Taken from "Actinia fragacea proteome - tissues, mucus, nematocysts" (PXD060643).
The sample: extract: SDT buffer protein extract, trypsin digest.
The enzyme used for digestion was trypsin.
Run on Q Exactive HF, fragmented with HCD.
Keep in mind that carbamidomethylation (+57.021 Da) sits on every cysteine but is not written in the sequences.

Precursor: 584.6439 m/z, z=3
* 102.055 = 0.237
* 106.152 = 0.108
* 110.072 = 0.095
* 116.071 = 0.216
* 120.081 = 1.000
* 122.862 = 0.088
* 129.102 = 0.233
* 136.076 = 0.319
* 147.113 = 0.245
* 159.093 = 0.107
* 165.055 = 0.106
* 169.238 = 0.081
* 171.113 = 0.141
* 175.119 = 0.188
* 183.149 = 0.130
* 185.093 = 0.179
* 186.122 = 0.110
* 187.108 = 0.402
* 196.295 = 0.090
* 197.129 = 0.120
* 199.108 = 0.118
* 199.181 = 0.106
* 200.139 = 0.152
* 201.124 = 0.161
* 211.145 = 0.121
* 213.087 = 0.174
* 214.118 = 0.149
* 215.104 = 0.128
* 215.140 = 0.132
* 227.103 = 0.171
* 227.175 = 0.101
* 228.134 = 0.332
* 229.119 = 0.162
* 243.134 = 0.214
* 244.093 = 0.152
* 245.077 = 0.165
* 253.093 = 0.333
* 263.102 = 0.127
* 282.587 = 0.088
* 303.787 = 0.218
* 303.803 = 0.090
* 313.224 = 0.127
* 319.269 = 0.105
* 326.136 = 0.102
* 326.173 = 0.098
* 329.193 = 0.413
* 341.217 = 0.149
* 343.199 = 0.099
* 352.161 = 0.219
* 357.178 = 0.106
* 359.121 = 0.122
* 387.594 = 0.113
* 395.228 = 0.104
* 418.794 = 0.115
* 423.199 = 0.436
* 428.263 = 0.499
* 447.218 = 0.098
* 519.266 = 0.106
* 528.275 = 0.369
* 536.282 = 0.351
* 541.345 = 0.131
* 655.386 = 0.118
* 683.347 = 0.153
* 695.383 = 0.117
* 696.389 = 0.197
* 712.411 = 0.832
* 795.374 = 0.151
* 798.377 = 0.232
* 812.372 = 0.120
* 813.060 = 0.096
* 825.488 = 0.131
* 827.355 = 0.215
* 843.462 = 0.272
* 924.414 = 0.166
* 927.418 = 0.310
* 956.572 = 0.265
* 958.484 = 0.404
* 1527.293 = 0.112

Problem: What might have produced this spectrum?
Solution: DHVAIFDELGNLVGPR
Confidence in the match: 99%

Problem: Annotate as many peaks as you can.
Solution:
102.055  imm(E)
110.072  imm(H)
120.081  imm(F)
175.119  y1+
253.093  b2+
329.193  y3+
352.161  b3+
423.199  b4+
428.263  y4+
536.282  b5+
541.345  y5+
655.386  y6+
683.347  b6+
695.383  y7-NH3+
712.411  y7+
798.377  b7+
825.488  y8+
927.418  b8+

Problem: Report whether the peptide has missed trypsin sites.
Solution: No missed cleavages.